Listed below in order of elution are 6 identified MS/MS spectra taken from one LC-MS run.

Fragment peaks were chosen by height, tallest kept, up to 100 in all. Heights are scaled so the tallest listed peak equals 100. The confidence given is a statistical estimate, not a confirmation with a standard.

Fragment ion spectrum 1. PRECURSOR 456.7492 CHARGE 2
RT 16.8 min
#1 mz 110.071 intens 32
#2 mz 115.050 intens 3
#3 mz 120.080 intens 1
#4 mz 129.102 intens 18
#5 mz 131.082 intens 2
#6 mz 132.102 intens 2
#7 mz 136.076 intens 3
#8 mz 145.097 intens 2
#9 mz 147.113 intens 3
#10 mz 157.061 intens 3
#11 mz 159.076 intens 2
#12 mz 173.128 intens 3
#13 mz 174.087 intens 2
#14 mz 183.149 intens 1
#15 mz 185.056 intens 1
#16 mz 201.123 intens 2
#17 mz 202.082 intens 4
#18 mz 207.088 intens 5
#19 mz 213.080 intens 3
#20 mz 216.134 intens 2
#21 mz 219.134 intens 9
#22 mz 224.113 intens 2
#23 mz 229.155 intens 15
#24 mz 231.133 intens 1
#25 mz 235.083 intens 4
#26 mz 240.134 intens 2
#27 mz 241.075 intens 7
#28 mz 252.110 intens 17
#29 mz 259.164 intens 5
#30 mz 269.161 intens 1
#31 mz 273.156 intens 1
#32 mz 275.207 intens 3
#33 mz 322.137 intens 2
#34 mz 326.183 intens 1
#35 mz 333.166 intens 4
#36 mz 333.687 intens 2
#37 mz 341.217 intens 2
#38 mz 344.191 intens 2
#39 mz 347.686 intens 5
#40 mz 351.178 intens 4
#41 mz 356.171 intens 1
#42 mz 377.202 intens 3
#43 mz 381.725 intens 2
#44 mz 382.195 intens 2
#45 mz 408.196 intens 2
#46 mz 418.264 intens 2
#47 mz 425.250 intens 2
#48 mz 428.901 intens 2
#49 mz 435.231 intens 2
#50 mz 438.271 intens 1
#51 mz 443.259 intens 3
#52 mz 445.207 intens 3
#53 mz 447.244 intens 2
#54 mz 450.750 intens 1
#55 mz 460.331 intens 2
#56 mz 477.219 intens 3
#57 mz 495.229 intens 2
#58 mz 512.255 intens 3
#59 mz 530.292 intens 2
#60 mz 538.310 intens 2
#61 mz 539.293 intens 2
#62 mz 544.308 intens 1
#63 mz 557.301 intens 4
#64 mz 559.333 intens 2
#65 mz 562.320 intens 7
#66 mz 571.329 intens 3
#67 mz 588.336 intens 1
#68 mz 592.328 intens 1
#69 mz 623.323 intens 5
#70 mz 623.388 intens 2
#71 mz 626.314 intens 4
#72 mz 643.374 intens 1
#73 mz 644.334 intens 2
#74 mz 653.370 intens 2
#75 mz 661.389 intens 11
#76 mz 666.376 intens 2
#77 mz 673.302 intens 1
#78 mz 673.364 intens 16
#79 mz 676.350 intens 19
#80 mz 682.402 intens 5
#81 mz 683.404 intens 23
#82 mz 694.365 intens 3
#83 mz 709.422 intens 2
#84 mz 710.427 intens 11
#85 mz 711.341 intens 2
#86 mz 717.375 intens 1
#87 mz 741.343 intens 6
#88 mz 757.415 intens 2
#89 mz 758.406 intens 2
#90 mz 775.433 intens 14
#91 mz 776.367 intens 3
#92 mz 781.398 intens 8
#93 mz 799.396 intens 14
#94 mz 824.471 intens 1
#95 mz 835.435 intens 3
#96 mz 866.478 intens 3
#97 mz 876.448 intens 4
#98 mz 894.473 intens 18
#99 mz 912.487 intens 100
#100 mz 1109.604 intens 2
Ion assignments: 132.102 y1, 219.134 y2, 418.264 y4, 562.320 y6, 661.389 y7, 775.433 y8, 252.110 b2, 351.178 b3, 408.196 b4, 495.229 b5, 623.323 b6, 694.365 b7, 347.686 b7 2+, 781.398 b8, 201.123 y2-H2O, 544.308 y6-H2O, 643.374 y7-H2O, 757.415 y8-H2O, 758.406 y8-NH3, 235.083 b2-NH3, 333.166 b3-H2O, 477.219 b5-H2O, 676.350 b7-H2O, 382.195 b8-H2O 2+, 224.113 a2, 912.487 p, 273.156 int. GSK, 344.191 int. GSKA, 110.071 imm. H
Proposed peptides:
- HNVGSKASL, 99%

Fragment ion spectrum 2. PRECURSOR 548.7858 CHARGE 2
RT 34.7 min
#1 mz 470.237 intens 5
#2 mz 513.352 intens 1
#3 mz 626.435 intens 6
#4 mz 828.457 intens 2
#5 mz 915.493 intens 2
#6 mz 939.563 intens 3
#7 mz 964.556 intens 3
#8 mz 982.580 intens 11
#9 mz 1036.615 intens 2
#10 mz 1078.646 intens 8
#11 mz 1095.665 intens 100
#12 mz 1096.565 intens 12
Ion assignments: 828.457 b7, 915.493 b8, 1096.565 p
Proposed peptides:
- SVRKDIESY, 90%

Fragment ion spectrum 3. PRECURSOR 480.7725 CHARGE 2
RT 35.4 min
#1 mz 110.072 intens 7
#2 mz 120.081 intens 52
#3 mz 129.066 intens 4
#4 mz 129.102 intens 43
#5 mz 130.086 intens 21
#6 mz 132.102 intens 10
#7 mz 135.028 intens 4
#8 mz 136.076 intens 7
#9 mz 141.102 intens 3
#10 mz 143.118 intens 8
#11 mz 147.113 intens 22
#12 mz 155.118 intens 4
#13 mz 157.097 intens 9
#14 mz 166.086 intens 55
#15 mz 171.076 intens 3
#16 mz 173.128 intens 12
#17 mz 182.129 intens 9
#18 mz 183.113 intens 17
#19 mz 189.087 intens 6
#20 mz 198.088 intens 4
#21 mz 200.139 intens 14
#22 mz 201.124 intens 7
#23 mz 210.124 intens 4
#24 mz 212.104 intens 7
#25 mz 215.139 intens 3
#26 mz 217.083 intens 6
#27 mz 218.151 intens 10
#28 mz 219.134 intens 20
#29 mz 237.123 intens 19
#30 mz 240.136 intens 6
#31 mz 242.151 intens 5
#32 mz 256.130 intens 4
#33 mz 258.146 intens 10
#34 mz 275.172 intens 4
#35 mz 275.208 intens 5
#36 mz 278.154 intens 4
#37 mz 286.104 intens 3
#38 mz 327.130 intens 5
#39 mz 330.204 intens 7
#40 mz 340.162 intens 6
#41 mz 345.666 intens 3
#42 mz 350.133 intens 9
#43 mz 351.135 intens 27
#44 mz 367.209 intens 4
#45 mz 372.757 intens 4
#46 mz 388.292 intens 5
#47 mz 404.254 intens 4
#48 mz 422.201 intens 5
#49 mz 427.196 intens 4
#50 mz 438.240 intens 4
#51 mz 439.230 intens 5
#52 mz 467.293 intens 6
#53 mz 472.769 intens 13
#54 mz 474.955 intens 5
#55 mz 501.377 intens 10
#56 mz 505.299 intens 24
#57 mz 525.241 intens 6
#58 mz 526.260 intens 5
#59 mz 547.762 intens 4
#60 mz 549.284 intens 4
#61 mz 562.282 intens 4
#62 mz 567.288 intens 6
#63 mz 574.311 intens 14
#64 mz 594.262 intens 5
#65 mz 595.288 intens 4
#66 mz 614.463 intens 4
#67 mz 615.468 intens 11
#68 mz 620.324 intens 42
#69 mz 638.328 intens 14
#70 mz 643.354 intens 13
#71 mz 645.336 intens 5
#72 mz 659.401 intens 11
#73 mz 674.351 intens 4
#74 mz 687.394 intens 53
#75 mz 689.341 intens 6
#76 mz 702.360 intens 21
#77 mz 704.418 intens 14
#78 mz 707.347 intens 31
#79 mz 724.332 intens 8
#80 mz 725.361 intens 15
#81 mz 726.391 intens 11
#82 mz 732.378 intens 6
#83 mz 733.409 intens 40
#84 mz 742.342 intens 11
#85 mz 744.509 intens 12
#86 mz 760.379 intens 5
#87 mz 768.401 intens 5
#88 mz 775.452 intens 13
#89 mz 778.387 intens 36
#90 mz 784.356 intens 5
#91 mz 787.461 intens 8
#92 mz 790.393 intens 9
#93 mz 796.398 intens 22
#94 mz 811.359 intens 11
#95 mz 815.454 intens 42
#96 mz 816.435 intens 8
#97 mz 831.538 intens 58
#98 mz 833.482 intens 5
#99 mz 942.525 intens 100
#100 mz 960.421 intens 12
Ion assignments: 147.113 y1, 218.151 y2, 404.254 y4, 505.299 y5, 620.324 y6, 733.409 y7, 367.209 y7 2+, 129.102 y1-H2O, 130.086 y1-NH3, 201.124 y2-NH3, 815.454 y8-NH3, 210.124 b2-H2O, 438.240 b4-H2O, 200.139 a2
Proposed peptides:
- QVLDTSVAK, 99%

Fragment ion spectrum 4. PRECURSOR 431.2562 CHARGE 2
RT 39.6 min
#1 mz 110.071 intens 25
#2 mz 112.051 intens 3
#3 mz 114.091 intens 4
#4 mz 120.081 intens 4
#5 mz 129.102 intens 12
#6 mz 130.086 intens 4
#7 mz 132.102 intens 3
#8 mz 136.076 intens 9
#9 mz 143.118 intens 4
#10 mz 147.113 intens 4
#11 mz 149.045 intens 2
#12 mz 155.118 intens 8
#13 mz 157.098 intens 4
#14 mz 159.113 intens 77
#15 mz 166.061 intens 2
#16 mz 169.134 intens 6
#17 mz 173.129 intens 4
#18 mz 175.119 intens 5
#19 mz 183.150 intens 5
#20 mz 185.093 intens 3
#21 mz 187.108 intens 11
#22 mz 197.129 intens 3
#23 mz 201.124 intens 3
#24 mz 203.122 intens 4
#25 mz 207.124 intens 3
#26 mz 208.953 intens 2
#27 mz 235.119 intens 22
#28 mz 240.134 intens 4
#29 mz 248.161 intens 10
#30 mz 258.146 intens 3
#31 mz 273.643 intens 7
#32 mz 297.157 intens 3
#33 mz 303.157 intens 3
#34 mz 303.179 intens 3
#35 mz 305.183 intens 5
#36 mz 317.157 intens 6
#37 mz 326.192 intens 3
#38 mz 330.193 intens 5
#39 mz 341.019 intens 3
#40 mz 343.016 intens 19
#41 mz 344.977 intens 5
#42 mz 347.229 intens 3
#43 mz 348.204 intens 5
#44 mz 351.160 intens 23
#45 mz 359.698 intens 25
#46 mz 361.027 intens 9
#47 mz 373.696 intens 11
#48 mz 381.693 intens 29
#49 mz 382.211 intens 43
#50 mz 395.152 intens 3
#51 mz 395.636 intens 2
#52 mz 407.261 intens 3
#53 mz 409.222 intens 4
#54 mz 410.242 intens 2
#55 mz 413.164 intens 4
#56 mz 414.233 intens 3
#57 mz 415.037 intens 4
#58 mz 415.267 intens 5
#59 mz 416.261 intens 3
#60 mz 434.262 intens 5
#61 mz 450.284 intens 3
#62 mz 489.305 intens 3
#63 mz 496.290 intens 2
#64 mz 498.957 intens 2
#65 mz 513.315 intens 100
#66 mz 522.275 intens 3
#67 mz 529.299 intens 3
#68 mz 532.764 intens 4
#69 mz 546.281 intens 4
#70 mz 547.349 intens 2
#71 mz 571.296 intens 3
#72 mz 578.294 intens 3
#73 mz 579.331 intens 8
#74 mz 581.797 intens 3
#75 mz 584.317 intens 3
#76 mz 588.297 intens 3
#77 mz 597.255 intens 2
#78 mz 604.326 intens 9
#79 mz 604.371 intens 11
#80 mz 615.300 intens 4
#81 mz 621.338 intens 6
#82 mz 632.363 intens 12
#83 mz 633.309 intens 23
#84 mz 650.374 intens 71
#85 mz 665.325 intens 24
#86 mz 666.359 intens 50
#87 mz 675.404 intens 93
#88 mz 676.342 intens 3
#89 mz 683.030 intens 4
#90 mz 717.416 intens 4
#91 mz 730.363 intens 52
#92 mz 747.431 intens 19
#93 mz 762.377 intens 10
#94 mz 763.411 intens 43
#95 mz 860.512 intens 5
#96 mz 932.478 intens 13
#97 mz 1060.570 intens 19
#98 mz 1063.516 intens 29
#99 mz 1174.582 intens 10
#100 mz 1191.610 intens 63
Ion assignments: 147.113 y1, 248.161 y2, 347.229 y3, 434.262 y4, 547.349 y5, 604.371 y6, 675.404 y7, 187.108 b2, 258.146 b3, 129.102 y1-H2O, 130.086 y1-NH3, 240.134 b3-H2O, 297.157 b4-H2O, 410.242 b5-H2O, 159.113 a2
Proposed peptides:
- SVAGLSVTK, 99%

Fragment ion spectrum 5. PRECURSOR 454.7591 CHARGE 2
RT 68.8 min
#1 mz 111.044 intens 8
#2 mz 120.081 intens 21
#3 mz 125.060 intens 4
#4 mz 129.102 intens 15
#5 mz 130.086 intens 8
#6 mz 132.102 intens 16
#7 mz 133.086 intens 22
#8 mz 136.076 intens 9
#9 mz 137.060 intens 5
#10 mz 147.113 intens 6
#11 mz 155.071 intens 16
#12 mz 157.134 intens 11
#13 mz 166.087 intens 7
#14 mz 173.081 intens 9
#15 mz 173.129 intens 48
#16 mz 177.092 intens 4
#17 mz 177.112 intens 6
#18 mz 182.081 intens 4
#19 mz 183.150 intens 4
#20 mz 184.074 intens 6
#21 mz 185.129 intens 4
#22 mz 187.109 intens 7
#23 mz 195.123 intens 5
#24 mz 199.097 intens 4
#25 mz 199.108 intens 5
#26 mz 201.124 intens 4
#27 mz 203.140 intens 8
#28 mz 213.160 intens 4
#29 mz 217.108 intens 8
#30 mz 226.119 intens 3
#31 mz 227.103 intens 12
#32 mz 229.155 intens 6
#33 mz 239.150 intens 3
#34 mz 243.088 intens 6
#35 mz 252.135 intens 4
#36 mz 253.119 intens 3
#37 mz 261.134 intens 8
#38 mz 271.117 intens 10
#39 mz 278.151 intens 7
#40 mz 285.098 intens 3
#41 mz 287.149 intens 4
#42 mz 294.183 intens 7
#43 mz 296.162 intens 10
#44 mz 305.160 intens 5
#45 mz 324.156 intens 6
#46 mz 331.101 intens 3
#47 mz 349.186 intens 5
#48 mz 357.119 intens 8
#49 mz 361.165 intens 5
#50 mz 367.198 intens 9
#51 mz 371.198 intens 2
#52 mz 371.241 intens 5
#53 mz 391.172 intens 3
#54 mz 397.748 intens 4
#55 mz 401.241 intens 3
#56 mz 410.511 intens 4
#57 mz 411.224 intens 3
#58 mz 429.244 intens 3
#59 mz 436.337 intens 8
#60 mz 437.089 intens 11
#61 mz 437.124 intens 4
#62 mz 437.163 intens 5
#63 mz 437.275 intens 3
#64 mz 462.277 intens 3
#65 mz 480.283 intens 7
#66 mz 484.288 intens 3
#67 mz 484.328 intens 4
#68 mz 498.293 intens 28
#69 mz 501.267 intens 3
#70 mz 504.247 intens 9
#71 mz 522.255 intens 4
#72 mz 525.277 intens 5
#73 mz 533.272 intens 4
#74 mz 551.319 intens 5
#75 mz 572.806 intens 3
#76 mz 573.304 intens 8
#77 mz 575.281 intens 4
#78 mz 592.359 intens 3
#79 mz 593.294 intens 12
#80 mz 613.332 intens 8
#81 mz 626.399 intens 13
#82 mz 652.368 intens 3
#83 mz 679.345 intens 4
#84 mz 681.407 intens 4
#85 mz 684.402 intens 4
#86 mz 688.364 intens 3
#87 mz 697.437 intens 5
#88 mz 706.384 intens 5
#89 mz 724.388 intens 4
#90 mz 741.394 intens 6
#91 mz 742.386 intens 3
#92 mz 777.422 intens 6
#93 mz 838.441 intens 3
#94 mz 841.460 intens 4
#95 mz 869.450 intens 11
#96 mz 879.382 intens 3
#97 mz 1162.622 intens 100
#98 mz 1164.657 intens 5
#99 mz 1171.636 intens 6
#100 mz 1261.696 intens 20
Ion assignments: 132.102 y1, 203.140 y2, 401.241 y4, 498.293 y5, 724.388 y7, 185.129 b2, 411.224 b4, 706.384 b7, 777.422 b8, 480.283 y5-H2O, 688.364 b7-H2O, 157.134 a2
Proposed peptides:
- LAPEPPTAL, 90%
Likely also present: TVIRDVEQQFK, charge 3, m/z 454.92; its peaks: 147.113 y1, 201.124 b2, 294.183 y2, 679.345 y5, 684.402 b6, 1162.622 y9, 1261.696 y10

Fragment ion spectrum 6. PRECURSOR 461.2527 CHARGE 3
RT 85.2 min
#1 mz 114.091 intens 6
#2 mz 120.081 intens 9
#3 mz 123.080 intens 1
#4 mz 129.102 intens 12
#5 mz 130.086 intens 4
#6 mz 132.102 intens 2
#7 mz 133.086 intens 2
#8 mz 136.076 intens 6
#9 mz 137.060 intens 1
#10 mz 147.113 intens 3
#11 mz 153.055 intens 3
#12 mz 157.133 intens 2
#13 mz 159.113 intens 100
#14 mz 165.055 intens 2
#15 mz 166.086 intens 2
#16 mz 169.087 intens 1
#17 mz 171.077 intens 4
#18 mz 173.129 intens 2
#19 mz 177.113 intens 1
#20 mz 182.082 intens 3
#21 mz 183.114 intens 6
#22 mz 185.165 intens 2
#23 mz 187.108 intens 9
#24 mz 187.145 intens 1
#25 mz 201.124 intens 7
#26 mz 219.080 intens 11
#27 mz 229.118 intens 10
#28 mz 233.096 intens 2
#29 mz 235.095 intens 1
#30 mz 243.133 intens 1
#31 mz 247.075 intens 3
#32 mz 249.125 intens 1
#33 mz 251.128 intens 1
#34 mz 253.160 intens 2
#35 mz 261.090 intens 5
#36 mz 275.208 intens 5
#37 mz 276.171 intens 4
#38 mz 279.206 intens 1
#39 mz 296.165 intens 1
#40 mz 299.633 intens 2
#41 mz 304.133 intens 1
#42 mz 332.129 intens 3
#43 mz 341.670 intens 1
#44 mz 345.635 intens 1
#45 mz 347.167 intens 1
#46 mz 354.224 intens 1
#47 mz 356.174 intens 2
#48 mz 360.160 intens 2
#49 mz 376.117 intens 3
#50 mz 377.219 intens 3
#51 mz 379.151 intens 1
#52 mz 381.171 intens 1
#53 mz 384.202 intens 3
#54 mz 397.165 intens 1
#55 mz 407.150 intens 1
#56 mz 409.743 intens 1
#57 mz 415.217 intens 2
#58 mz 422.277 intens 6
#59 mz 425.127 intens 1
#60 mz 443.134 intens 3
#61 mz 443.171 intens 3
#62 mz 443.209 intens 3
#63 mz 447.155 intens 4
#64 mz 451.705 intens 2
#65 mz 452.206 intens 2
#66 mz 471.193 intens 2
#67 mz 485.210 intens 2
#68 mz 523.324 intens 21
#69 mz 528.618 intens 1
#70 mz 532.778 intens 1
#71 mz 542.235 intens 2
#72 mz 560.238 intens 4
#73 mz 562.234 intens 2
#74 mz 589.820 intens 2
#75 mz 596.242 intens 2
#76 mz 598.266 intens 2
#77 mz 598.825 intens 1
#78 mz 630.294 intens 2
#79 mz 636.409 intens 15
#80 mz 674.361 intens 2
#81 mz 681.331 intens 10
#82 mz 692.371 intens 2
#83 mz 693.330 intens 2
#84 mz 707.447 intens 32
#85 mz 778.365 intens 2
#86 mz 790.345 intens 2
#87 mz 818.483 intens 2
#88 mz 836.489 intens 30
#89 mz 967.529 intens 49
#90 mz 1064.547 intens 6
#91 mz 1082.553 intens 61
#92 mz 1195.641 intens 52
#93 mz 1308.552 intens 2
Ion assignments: 147.113 y1, 275.208 y2, 422.277 y3, 523.324 y4, 636.409 y5, 707.447 y6, 354.224 y6 2+, 836.489 y7, 967.529 y8, 1082.553 y9, 1195.641 y10, 187.108 b2, 415.217 b4, 129.102 y1-H2O, 130.086 y1-NH3, 253.160 y4-H2O 2+, 818.483 y7-H2O, 409.743 y7-H2O 2+, 1064.547 y9-H2O, 532.778 y9-H2O 2+, 159.113 a2, 201.124 int. LD-CO, 219.080 int. DM-CO, 229.118 int. LD, 233.096 int. ME-CO, 247.075 int. DM, 249.125 int. TF, 261.090 int. ME, 276.171 int. FK, 332.129 int. MEA, 360.160 int. LDM, 376.117 int. DME, 377.219 int. TFK, 447.155 int. DMEA, 120.081 imm. F
Proposed peptides:
- SVLDMEAITFKK, 99%

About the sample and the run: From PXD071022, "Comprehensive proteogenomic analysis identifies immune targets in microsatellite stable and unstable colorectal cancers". This sample is of Homo sapiens origin. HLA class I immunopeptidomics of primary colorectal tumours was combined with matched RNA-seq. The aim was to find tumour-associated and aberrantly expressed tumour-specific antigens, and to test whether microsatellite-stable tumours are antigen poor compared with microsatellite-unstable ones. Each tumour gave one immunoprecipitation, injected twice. Peptides analyzed as is, no protease digest. Instrument | Orbitrap Ascend.